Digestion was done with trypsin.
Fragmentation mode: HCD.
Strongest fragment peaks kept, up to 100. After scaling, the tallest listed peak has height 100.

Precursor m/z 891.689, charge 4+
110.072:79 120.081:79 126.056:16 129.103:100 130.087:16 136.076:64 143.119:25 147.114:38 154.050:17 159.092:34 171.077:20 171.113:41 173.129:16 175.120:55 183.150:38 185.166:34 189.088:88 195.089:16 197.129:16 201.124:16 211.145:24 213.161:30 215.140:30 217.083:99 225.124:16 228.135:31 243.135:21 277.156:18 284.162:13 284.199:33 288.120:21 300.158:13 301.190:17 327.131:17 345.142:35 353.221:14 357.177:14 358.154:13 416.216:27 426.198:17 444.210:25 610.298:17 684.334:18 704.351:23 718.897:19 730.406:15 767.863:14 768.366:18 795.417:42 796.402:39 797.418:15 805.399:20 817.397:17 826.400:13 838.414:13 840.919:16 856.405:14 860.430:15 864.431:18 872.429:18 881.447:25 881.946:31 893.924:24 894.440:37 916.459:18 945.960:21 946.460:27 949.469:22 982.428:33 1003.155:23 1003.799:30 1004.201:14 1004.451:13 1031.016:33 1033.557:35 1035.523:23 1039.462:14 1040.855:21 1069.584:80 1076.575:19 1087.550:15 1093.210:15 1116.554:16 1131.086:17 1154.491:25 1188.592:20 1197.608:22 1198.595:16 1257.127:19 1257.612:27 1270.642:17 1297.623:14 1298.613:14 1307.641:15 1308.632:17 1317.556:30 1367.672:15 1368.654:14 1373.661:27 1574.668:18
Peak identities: 175.120 y1 +R, 730.406 y6, 1069.584 y9 +PIE, 795.417 y14 2+, 945.960 y17 2+ +GED, 1031.016 y19 2+ +GL, 1087.550 y20 2+ +I, 1131.086 y21 2+ +S, 1257.127 y23 2+ +HD, 838.414 y23 3+, 1307.641 y24 2+ +T, 1003.155 y27 3+ +YVM, 1040.855 y28 3+ +I, 1116.554 y31 3+ +AGV, 217.083 b2 +SE, 288.120 b3 +A, 345.142 b4 +G, 444.210 b5 +V, 327.131 b4-H2O, 426.198 b5-H2O, 189.088 a2, 416.216 a5, 1188.592 p 3+, 228.135 int AGV, 284.199 int IGL, 300.158 int LGE, 357.177 int EAGV, 110.072 imm(H), 120.081 imm(F), 136.076 imm(Y), 946.460 y17 2+ M+1
Peptide call: SEAGVIYVMTHDSIGLGEDGPTHQPIEHLASFR
Match confidence: 99%
Other candidates: -
Modified residues: none
Calculated mass: 3562.7151 Da
Matched intensity: 41%
Bond coverage: 15 of 32
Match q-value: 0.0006
Peptide ends: one end was not made by the enzyme